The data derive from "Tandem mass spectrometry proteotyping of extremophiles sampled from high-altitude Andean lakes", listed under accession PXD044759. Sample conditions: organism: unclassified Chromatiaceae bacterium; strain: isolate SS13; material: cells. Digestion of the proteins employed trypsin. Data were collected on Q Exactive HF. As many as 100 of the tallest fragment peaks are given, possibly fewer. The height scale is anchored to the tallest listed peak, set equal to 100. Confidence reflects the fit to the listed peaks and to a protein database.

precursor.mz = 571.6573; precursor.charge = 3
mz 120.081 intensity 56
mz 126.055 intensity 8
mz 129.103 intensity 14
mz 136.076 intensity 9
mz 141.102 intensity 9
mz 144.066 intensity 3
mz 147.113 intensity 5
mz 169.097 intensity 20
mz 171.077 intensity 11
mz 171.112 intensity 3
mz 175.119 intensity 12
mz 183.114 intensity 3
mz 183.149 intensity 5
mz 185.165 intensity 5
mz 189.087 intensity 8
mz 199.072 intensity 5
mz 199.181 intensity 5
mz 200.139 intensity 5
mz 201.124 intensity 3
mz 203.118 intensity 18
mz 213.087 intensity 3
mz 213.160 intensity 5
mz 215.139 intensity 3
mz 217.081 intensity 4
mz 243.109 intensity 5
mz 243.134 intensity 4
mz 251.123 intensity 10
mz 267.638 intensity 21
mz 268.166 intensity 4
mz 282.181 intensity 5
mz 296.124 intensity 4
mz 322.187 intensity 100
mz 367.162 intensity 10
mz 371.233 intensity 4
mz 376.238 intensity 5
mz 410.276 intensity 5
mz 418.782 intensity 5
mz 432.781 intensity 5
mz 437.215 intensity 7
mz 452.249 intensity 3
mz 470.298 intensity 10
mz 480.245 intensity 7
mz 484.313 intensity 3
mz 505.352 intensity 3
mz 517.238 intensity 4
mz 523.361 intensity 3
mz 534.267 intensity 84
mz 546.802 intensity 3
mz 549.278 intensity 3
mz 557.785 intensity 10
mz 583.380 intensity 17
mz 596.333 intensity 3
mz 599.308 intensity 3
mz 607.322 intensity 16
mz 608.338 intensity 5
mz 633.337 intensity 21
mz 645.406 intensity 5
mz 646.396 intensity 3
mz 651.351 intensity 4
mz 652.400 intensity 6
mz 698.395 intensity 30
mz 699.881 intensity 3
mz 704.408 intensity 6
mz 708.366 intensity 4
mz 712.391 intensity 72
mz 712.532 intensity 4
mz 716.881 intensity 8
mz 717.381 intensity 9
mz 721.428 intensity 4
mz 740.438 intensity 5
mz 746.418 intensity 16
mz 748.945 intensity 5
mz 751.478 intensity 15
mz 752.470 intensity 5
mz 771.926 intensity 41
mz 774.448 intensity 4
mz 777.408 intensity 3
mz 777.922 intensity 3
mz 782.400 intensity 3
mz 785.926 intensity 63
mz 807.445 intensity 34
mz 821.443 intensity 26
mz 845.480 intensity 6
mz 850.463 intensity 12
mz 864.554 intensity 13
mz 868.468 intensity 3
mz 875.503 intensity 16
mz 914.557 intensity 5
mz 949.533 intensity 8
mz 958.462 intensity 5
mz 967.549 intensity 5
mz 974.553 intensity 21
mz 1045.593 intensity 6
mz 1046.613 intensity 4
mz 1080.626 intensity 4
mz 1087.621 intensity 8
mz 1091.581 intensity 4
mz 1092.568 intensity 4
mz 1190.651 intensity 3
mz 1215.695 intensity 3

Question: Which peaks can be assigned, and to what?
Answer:
imm. F	120.081
y(1)	175.119
a(2)	189.087
b(2)-H2O	199.072
b(2)	217.081
y(4)²⁺	267.638
int. PAI	282.181
b(3)-H2O	296.124
y(2)	322.187
b(4)-H2O	367.162
int. PAIK	410.276
y(3)	437.215
int. KIEV	470.298
b(5)-H2O	480.245
int. IKIE	484.313
y(4)-NH3	517.238
int. PAIKI	523.361
y(4)	534.267
b(6)-H2O	608.338
y(5)	633.337
int. PAIKIE	652.400
b(7)-H2O	721.428
y(13)-NH3²⁺	740.438
y(6)	746.418
y(13)²⁺	748.945
y(7)	845.480
b(8)-H2O	850.463
b(8)	868.468
b(9)-H2O	949.533
b(9)	967.549
b(10)	1080.626
y(9)	1087.621
y(10)	1215.695

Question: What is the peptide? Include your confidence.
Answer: ESPAIKIEVLVPDFR
Confidence in the match: 0.99
Not ruled out: nothing close

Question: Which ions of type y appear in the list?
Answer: y1, y2, y3, y4, y5, y6, y7, y9, y10 and y13.

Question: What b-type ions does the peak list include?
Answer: b2, b8, b9 and b10.